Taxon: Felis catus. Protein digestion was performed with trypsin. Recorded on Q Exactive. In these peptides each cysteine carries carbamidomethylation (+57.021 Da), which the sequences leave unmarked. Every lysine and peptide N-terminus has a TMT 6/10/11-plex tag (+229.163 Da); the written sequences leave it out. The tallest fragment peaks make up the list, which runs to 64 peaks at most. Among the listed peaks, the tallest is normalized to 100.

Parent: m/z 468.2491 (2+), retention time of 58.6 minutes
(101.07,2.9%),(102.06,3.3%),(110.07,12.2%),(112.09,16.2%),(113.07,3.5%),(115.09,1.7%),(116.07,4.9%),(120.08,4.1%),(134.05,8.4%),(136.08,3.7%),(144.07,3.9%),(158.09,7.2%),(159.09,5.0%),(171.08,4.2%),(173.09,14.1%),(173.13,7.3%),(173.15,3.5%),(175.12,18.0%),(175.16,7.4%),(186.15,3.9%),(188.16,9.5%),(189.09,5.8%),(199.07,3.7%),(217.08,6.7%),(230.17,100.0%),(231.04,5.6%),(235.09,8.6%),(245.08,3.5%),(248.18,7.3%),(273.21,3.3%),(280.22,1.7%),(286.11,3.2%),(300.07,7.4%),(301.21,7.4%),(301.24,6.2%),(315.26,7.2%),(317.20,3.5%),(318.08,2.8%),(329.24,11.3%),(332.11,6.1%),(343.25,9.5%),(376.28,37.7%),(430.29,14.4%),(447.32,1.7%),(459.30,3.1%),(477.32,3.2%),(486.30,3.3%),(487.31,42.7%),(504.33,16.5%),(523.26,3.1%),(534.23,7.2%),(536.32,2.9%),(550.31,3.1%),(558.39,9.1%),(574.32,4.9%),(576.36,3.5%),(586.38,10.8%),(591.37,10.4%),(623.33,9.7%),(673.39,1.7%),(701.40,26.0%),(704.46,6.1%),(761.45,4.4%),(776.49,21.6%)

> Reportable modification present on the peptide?
No modifications to list.

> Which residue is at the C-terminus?
The residue is aspartate (D).

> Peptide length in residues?
7 residues long.

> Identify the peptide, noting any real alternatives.
VTGVDTD - very strong

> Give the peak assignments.
134.05 y1
217.08 y2-H2O
230.17 intact tag
235.09 y2
301.24 a1
329.24 b1
332.11 y3-H2O
430.29 b2
487.31 b3
558.39 a4
586.38 b4
701.40 b5